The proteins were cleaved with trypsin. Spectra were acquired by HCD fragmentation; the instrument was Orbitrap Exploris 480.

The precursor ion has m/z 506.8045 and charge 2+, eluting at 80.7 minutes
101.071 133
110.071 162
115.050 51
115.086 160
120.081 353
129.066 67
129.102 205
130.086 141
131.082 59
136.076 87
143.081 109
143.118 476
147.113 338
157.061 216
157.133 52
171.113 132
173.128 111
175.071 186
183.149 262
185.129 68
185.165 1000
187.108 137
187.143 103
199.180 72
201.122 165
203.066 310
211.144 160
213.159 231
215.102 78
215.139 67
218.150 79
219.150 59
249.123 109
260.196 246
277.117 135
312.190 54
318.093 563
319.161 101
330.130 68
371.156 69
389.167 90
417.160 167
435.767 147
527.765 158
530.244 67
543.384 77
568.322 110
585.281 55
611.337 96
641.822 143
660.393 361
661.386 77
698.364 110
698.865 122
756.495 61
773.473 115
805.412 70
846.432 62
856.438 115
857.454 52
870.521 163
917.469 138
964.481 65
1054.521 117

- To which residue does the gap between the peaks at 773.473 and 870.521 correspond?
  With a residue mass of 97.053, proline (P) matches the gap of 97.048.

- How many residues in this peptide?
  Number of residues: 10.

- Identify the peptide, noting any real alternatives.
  {"AAPLTIADLK": "almost certain"}

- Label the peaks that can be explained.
  - y1, 147.113
- y2, 260.196
- y6, 660.393
- y7, 773.473
- y8, 870.521
- y8++, 435.767
- b2, 143.081
- y1-H2O, 129.102
- y1-NH3, 130.086
- a2, 115.086
Likely co-fragmented peptide: VISDDVILDHAEREIGDK (4+, m/z 506.76): b2 213.159, y3 319.161, b5 530.244, y7 846.432, y8 917.469, y9 1054.521